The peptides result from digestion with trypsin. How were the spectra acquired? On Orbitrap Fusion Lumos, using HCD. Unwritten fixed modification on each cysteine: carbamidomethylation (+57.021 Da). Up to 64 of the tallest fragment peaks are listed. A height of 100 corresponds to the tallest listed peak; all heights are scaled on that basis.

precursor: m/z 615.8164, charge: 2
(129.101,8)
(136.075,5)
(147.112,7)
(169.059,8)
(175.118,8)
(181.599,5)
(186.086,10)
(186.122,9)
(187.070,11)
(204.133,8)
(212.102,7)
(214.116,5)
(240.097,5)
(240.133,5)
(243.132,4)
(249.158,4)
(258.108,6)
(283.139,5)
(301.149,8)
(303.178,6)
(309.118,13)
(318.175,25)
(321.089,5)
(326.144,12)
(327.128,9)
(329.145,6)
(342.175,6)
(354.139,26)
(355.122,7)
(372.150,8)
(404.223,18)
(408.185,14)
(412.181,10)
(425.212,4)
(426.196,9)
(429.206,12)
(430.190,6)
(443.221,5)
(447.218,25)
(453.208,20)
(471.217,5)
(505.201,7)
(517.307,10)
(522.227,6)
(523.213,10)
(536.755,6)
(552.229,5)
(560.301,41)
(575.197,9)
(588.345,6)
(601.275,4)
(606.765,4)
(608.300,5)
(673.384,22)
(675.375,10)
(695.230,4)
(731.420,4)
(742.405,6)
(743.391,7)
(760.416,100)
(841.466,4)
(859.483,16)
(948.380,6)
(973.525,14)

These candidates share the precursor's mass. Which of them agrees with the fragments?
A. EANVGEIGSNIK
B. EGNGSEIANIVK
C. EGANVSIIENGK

Final answer: C, EGANVSIIENGK. Matching the b and y ions to the spectrum gives 3 for A, 2 for B and 13 for C.

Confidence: 99%
Peak labels: 760.416 y7; 560.301 y5; 354.139 b4-H2O; 447.218 y4; 318.175 y3; 673.384 y6; 453.208 b5-H2O; 859.483 y8; 973.525 y9; 429.206 y4-H2O; 187.070 b2; 186.086 int AN; 186.122 y2-H2O; 204.133 y2; 169.059 b2-H2O; 301.149 y3-NH3; 129.101 y1-H2O; 372.150 b4; 743.391 y7-NH3; 355.122 b4-NH3; 147.112 y1; 742.405 y7-H2O; 430.190 y4-NH3; 258.108 b3; 342.175 int GANV; 214.116 int NV; 443.221 a5; 471.217 b5; 240.097 b3-H2O; 243.132 int IE; 841.466 y8-H2O